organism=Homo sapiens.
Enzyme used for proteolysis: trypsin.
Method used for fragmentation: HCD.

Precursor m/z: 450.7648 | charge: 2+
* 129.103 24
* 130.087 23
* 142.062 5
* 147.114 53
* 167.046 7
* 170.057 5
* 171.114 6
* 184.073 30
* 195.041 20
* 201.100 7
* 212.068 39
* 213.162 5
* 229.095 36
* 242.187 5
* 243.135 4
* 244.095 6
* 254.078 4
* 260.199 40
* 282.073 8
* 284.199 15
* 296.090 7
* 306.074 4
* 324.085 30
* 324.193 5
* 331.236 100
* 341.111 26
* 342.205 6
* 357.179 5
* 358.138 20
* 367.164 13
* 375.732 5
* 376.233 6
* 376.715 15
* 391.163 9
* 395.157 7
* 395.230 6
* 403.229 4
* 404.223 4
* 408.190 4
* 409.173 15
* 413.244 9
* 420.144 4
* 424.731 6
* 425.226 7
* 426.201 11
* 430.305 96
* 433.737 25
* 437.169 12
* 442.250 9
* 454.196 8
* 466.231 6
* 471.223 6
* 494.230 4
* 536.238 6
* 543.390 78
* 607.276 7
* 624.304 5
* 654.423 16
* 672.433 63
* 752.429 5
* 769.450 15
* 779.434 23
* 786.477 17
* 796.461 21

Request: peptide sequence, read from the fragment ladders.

The precursor, m/z 450.7648 with charge state 2+, has neutral mass 899.515 Da.

In the y series, reading runs from the C-terminus and begins at water plus a proton (19.018):
y1 147.114: +128.096 = K
y2 260.199: +113.085 = L/I
y3 331.236: +71.037 = A
y4 430.305: +99.069 = V
y5 543.390: +113.085 = L/I
y6 672.433: +129.043 = E
y7 786.477: +114.044 = N
The gap from the last y ion to the whole peptide (MH+) is 114.05, which corresponds to N

b ladder, read from the N-terminal end, beginning with a proton (1.007):
b2 229.095: +228.088 = possibly M + P, or N + N (order not shown)
b3 358.138: +129.043 = E
b4 471.223: +113.085 = L/I

Result: NNELVALK, 899.508 Da (calculated). The ladders do not distinguish L from I.

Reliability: 99%
Matched peaks: 129.103 [y1-H2O], 130.087 [y1-NH3], 147.114 [y1], 171.114 [internal VA], 201.100 [a2], 212.068 [b2-NH3], 213.162 [internal LV], 229.095 [b2], 242.187 [y2-H2O], 243.135 [internal EL], 244.095 [internal NE], 260.199 [y2], 284.199 [internal LVA], 324.193 [internal ELV-H2O], 331.236 [y3], 341.111 [b3-NH3], 342.205 [internal ELV], 357.179 [internal NEL], 358.138 [b3], 413.244 [internal ELVA], 430.305 [y4], 442.250 [parent-NH3²⁺], 454.196 [b4-NH3], 471.223 [b4], 543.390 [y5], 624.304 [b6-NH3], 654.423 [y6-H2O], 672.433 [y6], 769.450 [y7-NH3], 786.477 [y7]